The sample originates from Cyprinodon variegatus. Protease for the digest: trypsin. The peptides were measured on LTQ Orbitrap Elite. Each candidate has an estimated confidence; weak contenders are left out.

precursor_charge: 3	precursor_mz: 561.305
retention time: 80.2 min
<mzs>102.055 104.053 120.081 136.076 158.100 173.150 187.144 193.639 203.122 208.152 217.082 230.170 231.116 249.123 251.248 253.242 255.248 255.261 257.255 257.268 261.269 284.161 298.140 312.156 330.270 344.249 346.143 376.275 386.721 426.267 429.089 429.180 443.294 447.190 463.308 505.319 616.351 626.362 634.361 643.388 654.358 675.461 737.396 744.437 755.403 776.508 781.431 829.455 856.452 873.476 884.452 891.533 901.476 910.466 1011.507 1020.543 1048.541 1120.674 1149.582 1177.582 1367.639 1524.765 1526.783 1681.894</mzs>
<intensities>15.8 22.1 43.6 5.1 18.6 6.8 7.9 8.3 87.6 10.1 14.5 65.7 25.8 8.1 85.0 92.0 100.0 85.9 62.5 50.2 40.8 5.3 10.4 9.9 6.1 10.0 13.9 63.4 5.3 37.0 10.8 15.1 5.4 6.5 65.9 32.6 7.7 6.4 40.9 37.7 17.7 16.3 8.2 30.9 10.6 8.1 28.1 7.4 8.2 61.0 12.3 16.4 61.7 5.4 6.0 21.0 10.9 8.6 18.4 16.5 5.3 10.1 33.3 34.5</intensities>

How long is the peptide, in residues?
The peptide is 10 residues long.

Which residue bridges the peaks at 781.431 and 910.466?
Spacing 129.035 -> glutamate (E), residue mass 129.043.

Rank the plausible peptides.
(tmt)-RGPMTEFEEK(tmt), probability 99%

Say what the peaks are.
230.17 [tag ion], 376.28 [y1], 901.48 [b6], 873.48 [a6], 120.08 [Imm-F], 634.36 [y3], 426.27 [b2-NH3], 1681.89 [parent], 505.32 [y2], 781.43 [y4], 104.05 [Imm-M], 1020.54 [a7], 654.36 [b4-NH3], 1177.58 [b8], 102.06 [Imm-E], 884.45 [b6-NH3], 1048.54 [b7], 755.40 [b5-NH3], 193.64 [b1^2+], 616.35 [y3-H2O], 910.47 [y5], 443.29 [b2], 386.72 [b5^2+]

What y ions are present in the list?
y1, y2, y3, y4 and y5.